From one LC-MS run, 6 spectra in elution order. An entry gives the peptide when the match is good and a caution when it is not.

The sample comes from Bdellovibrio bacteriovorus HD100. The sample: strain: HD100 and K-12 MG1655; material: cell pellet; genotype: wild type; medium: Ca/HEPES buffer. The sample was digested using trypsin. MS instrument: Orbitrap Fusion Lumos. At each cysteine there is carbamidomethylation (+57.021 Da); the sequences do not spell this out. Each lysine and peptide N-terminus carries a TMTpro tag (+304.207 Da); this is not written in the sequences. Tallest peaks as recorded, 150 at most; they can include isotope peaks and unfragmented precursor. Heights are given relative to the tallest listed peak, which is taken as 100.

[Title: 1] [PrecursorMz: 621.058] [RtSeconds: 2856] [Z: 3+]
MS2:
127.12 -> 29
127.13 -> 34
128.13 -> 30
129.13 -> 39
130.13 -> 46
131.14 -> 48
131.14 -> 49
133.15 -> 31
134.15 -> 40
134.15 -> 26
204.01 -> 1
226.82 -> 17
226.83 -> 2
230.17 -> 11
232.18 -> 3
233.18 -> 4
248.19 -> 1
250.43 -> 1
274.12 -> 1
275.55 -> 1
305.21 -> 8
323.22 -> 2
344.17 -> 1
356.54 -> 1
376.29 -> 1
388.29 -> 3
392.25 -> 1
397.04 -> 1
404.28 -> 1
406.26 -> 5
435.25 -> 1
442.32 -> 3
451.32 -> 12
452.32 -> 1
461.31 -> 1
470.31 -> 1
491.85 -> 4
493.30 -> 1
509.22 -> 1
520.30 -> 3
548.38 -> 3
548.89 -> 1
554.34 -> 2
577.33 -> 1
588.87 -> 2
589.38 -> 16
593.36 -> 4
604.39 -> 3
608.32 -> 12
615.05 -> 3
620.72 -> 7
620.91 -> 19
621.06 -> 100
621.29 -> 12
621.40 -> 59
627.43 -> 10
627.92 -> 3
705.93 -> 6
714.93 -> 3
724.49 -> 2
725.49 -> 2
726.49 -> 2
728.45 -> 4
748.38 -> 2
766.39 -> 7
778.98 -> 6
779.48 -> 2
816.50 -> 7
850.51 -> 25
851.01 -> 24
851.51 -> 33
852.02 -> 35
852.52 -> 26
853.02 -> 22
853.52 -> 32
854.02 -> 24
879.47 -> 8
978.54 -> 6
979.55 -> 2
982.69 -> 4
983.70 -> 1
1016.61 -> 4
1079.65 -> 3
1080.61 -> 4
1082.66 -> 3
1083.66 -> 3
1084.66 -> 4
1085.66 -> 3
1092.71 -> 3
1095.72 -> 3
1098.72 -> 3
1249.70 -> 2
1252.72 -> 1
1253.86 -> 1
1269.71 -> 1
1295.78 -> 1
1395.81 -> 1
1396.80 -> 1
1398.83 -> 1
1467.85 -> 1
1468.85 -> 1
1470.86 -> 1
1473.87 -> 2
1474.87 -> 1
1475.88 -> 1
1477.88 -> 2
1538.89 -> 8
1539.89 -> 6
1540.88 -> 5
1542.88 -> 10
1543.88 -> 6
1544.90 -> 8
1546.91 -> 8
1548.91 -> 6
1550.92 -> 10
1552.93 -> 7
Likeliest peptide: TSDGTIVKK 70% / TSDGTLVKK 30%
The sequence fits with Ile and with Leu.
Measured neutral mass: 1860.152 Da
Annotation for the first candidate:
mz,ion
127.12,reporter ion
127.13,reporter ion
128.13,reporter ion
129.13,reporter ion
130.13,reporter ion
131.14,reporter ion
131.14,reporter ion
133.15,reporter ion
134.15,reporter ion
134.15,reporter ion
305.21,tag ion
406.26,b1
442.32,y2++
451.32,y1
452.32,y1 M+1
491.85,y3++
493.30,b2
608.32,b3
615.05,parent-H2O+++
621.06,parent+++
627.43,y6++
627.92,y6++ M+1
705.93,b8++
748.38,b5-H2O
766.39,b5
879.47,b6
978.54,b7
979.55,b7 M+1
982.69,y3
983.70,y3 M+1

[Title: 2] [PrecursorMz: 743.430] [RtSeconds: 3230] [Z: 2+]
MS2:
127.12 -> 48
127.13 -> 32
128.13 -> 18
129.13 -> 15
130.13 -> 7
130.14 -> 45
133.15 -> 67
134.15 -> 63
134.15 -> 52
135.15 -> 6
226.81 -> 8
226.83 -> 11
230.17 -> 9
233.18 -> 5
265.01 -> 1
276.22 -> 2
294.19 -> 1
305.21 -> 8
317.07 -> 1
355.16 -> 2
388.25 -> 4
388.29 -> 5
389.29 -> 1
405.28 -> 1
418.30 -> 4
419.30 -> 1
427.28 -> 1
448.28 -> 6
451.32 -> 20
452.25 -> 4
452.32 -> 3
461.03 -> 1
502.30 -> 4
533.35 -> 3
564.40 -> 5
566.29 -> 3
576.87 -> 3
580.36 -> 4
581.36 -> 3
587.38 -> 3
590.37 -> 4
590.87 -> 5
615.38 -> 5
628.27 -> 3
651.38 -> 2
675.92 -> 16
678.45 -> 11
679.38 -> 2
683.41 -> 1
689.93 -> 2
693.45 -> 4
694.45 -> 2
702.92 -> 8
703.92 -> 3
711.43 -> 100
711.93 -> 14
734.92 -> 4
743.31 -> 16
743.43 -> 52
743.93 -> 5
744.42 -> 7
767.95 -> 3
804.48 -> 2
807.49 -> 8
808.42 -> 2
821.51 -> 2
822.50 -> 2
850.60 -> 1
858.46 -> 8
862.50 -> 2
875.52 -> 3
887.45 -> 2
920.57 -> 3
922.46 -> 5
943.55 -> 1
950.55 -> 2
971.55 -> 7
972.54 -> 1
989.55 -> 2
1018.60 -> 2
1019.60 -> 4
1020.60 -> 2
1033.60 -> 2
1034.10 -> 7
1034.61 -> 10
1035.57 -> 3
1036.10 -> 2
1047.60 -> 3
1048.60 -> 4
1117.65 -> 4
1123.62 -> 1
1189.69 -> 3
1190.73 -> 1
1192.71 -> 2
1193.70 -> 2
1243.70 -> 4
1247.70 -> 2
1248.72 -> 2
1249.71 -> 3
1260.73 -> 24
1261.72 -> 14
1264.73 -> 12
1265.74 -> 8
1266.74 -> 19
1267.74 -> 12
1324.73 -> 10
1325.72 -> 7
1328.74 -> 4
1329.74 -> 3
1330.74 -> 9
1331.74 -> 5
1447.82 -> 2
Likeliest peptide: M(ox)NIENLK 95%
Mods: oxidation on M1 | Measured neutral mass: 1484.845 Da
Annotation:
mz,ion
127.12,reporter ion
127.13,reporter ion
128.13,reporter ion
129.13,reporter ion
130.13,reporter ion
130.14,reporter ion
133.15,reporter ion
134.15,reporter ion
134.15,reporter ion
135.15,reporter ion
305.21,tag ion
451.32,y1
452.25,b1
452.32,y1 M+1
502.30,b2-CH4SO
564.40,y2
566.29,b2
615.38,b3-CH4SO
651.38,a3
678.45,y3
679.38,b3
711.43,parent-CH4SO++
711.93,parent-CH4SO++ M+1
734.92,parent-NH3++
743.43,parent++
744.42,b4-CH4SO
807.49,y4
808.42,b4
858.46,b5-CH4SO
920.57,y5
922.46,b5
971.55,b6-CH4SO
1034.61,y6
Likely interfering peptide: LKTNNPEQLEK, charge 3, m/z 742.78; its peaks: y2 580.36, y3 693.45, y4 821.51, b2 850.60, y5 950.55, y6 1047.60

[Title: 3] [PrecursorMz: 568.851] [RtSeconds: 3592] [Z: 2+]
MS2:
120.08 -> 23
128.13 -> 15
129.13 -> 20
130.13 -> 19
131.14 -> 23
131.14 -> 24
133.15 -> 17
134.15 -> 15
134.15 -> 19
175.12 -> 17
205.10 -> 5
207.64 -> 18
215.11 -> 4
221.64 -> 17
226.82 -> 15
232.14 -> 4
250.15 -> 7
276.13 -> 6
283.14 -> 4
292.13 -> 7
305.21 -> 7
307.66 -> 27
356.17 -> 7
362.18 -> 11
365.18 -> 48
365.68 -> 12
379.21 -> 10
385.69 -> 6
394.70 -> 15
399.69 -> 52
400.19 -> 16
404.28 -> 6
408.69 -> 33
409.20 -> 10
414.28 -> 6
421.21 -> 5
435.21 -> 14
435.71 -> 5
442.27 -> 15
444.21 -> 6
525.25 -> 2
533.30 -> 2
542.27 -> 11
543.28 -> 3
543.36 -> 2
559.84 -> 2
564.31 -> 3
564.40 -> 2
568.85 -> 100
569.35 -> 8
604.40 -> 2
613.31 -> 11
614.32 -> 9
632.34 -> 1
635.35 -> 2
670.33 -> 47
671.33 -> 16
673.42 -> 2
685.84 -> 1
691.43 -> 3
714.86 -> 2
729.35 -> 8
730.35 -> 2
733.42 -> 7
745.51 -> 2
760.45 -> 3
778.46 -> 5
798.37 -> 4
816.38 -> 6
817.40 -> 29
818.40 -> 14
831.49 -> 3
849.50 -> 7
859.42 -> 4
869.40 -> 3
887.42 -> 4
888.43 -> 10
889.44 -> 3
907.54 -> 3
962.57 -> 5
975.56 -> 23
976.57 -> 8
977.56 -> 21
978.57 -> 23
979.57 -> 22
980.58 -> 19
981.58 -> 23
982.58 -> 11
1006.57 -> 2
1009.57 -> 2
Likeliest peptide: VSLSSALR 90%
Mods: only the fixed ones | Organism: Bdellovibrio bacteriovorus | Measured neutral mass: 1135.687 Da
Annotation:
mz,ion
128.13,reporter ion
129.13,reporter ion
130.13,reporter ion
131.14,reporter ion
131.14,reporter ion
133.15,reporter ion
134.15,reporter ion
134.15,reporter ion
175.12,y1
305.21,tag ion
404.28,b1
533.30,y5
559.84,parent-H2O++
568.85,parent++
569.35,parent++ M+1
604.40,b3
673.42,b4-H2O
691.43,b4
733.42,y7
760.45,b5-H2O
778.46,b5
831.49,b6-H2O
849.50,b6
Likely interfering peptide: HGDDSAFGAYFGR, charge 3, m/z 568.61; its peaks: y2 232.14, y3 379.21, y4 542.27, y5 613.31, b3 614.32, y6 670.33, b4 729.35, b5 816.38, y7 817.40, b6 887.42, y8 888.43

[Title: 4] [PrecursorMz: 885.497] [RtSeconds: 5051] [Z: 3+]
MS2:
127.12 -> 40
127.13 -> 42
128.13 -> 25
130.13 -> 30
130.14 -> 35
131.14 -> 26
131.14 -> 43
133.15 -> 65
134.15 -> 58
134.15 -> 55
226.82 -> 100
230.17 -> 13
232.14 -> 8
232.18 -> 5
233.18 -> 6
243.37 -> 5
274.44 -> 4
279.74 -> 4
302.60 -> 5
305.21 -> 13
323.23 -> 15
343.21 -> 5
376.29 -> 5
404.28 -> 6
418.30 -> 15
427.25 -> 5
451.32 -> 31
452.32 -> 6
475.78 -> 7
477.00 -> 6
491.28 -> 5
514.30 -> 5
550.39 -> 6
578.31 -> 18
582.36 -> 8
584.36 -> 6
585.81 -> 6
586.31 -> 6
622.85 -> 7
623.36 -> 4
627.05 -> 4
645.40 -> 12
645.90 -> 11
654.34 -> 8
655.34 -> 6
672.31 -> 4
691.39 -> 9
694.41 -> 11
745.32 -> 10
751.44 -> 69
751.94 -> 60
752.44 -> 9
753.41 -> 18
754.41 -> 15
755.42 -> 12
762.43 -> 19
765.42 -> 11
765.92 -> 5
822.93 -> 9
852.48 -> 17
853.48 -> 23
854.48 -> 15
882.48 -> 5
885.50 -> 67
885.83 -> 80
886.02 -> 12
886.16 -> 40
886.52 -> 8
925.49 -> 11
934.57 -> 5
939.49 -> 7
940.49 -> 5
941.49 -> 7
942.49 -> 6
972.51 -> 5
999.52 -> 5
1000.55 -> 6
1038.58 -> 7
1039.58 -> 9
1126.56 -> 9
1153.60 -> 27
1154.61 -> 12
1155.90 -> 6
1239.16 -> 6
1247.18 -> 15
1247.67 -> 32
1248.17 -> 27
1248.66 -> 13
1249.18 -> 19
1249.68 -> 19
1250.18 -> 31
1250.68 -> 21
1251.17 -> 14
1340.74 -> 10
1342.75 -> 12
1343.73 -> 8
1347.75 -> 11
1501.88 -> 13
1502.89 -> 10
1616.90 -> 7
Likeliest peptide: TGDLAYIDPDKNLWIVGR 90%
Mods: only the fixed ones | Organism: Bdellovibrio bacteriovorus | Measured neutral mass: 2653.469 Da
Annotation:
mz,ion
127.12,reporter ion
127.13,reporter ion
128.13,reporter ion
130.13,reporter ion
130.14,reporter ion
131.14,reporter ion
131.14,reporter ion
133.15,reporter ion
134.15,reporter ion
134.15,reporter ion
232.14,y2
305.21,tag ion
578.31,b3
645.40,y8++
645.90,y8++ M+1
691.39,b4
751.44,y10++
751.94,y10++ M+1
752.44,y10++ M+2
762.43,b5
885.50,parent+++
885.83,parent+++ M+1
886.16,parent+++ M+2
925.49,b6
1038.58,b7
1153.60,b8
1154.61,b8 M+1
1501.88,y10
1502.89,y10 M+1
1616.90,y11
Likely interfering peptide: ADYVVFNGSVGSLVGDNAMK, charge 3, m/z 884.47; its peaks: y1 451.32, b2 491.28, y2 582.36, b3 654.34, b4 753.41, b5 852.48, y6 939.49

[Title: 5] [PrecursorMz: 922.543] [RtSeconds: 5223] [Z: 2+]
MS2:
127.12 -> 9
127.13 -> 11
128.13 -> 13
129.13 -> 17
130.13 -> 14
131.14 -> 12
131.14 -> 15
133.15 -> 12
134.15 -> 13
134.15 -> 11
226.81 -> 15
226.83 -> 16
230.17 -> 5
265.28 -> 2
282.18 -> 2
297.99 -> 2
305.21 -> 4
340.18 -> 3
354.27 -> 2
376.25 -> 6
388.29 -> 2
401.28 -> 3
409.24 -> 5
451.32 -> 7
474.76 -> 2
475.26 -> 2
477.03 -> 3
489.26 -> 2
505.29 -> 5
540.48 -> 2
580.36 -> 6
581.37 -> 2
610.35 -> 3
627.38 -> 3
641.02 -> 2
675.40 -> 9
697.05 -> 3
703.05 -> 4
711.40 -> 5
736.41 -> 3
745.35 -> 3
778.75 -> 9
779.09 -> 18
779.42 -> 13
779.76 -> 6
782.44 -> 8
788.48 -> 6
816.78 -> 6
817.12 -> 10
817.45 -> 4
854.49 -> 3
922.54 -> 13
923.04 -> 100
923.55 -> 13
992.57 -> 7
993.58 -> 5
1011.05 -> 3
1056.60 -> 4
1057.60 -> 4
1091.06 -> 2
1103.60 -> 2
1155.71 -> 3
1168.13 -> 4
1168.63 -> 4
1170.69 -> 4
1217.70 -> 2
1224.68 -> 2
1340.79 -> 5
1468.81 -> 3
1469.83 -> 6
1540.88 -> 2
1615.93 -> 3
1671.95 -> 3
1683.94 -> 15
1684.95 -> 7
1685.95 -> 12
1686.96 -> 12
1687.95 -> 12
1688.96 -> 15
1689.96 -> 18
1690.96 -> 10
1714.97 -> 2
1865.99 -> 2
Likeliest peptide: AEGLITTNLPELLR 90%
Mods: only the fixed ones | Organism: Bdellovibrio bacteriovorus | Measured neutral mass: 1843.071 Da
Annotation:
mz,ion
127.12,reporter ion
127.13,reporter ion
128.13,reporter ion
129.13,reporter ion
130.13,reporter ion
131.14,reporter ion
131.14,reporter ion
133.15,reporter ion
134.15,reporter ion
134.15,reporter ion
305.21,tag ion
376.25,b1
401.28,y3
505.29,b2
610.35,y5-NH3
627.38,y5
675.40,b4
788.48,b5
922.54,parent++
1056.60,y9
1057.60,y9 M+1
1217.70,b9
1468.81,y13

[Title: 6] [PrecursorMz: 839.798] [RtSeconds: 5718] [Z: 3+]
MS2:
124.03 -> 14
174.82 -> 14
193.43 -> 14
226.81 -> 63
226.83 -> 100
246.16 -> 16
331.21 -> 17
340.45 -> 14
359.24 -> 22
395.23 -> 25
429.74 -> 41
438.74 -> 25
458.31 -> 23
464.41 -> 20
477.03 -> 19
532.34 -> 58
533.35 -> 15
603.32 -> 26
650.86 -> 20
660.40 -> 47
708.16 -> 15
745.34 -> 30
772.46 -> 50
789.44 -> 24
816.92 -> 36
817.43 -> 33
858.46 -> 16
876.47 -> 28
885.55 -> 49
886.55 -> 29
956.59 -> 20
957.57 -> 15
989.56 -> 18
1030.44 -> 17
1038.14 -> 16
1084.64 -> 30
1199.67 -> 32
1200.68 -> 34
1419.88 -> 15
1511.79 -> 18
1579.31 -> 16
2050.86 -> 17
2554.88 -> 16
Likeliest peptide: AGVQESLDTLDQAISQVVLAR 99%
Mods: only the fixed ones | Organism: Bdellovibrio bacteriovorus | Measured neutral mass: 2516.372 Da
Annotation:
mz,ion
246.16,y2
359.24,y3
458.31,y4
532.34,b3
533.35,b3 M+1
660.40,b4
772.46,y7
789.44,b5
858.46,b6-H2O
876.47,b6
885.55,y8
886.55,y8 M+1
956.59,y9
989.56,b7
1084.64,y10
1199.67,y11
1200.68,y11 M+1
1511.79,y14-NH3